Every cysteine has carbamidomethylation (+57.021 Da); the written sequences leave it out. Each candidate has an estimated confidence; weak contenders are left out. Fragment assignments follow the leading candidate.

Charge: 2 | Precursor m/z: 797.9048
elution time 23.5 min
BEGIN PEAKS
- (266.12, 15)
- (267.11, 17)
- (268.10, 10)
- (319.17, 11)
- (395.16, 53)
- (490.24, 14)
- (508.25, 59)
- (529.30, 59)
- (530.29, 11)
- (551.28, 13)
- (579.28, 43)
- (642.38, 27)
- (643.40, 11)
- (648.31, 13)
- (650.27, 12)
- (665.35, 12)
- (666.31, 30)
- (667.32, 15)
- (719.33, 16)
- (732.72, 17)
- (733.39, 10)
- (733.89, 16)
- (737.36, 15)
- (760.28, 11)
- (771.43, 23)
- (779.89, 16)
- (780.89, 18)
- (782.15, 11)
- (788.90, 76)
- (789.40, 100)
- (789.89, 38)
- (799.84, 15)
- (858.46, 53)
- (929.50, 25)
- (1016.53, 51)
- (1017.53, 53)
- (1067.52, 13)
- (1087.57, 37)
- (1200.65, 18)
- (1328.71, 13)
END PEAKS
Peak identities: 319.17 y3+, 529.30 y5+, 642.38 y6+, 771.43 y7+, 858.46 y8+, 929.50 y9+, 1016.53 y10+, 1087.57 y11+, 1200.65 y12+, 1328.71 y13+, 733.39 y14++, 267.11 b2+, 395.16 b3+, 508.25 b4+, 579.28 b5+, 666.31 b6+, 490.24 b4-H2O+, 719.33 b7-H2O+, 788.90 precursor-H2O++, 266.12 int. HQ, 733.89 y14++ iso1, 789.40 precursor-H2O++ iso1, 1017.53 y10+ iso1
Shortlist:
- EHQLASASELPLGSR: 99%
Modifications: none
Molecular formula: C67H111N21O24
Calculated monoisotopic mass: 1593.8111 Da
Precursor mass error: -10.0 ppm
Matched intensity: 77%
Backbone bonds with an ion: 11 of 14
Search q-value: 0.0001
Stretches of unproven order: P11-L12, G13-R15

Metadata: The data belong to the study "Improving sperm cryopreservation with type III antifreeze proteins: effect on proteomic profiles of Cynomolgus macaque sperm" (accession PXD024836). The study asks how antifreeze protein III (AFP III) protects cynomolgus macaque sperm during cryopreservation. Sperm proteomes of three groups were compared: fresh sperm, sperm frozen-thawed without AFP III, and sperm frozen-thawed with 0.1 µg/ml AFP III. Recorded for this sample: organism: Macaca fascicularis; material: sperm. Cleaved with trypsin. Analysis was carried out on timsTOF Pro.